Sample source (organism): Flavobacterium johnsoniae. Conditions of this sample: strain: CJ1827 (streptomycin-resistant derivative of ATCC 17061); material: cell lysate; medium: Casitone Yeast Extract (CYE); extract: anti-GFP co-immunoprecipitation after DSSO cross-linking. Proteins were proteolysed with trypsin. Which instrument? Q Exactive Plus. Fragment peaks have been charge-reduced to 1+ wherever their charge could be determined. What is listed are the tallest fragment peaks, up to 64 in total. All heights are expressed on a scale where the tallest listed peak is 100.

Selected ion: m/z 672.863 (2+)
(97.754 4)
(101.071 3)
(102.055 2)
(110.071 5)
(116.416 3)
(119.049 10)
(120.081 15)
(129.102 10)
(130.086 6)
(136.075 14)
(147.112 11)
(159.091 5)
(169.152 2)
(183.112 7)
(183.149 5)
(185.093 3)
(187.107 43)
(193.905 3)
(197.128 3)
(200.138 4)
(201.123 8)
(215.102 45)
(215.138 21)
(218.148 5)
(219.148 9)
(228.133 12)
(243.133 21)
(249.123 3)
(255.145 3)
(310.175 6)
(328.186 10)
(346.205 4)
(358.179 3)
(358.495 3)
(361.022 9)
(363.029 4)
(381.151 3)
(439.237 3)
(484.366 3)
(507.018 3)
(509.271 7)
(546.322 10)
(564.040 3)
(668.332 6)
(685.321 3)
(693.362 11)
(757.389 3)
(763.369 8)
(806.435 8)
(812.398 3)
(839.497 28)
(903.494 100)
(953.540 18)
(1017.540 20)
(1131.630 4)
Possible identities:
1. DVINPIM[Oxidation]SLQAK, 65%
2. DVINPIM[Oxidation]SIQAK, 35%
Measured neutral mass: 1343.711 Da
Interpreted peaks, assuming the first:
(97.754 4) [n/a]
(101.071 3) [Q immonium]
(102.055 2) [n/a]
(110.071 5) [n/a]
(116.416 3) [n/a]
(119.049 10) [n/a]
(120.081 15) [n/a]
(129.102 10) [y1-H2O]
(130.086 6) [y1-NH3]
(136.075 14) [n/a]
(147.112 11) [y1]
(159.091 5) [n/a]
(169.152 2) [n/a]
(183.112 7) [n/a]
(183.149 5) [n/a]
(185.093 3) [n/a]
(187.107 43) [a2]
(193.905 3) [n/a]
(197.128 3) [n/a]
(200.138 4) [y2-H2O]
(201.123 8) [y2-NH3]
(215.102 45) [b2]
(215.138 21) [n/a]
(218.148 5) [y2]
(219.148 9) [n/a]
(228.133 12) [int. IN]
(243.133 21) [n/a]
(249.123 3) [n/a]
(255.145 3) [n/a]
(310.175 6) [b3-H2O]
(328.186 10) [b3]
(346.205 4) [y3]
(358.179 3) [int. PIM[Oxidation]]
(358.495 3) [n/a]
(361.022 9) [n/a]
(363.029 4) [n/a]
(381.151 3) [n/a]
(439.237 3) [n/a]
(484.366 3) [n/a]
(507.018 3) [n/a]
(509.271 7) [y9++]
(546.322 10) [y5]
(564.040 3) [n/a]
(668.332 6) [n/a]
(685.321 3) [n/a]
(693.362 11) [y6]
(757.389 3) [n/a]
(763.369 8) [n/a]
(806.435 8) [y7]
(812.398 3) [n/a]
(839.497 28) [y8-CH4SO]
(903.494 100) [y8]
(953.540 18) [y9-CH4SO]
(1017.540 20) [y9]
(1131.630 4) [n/a]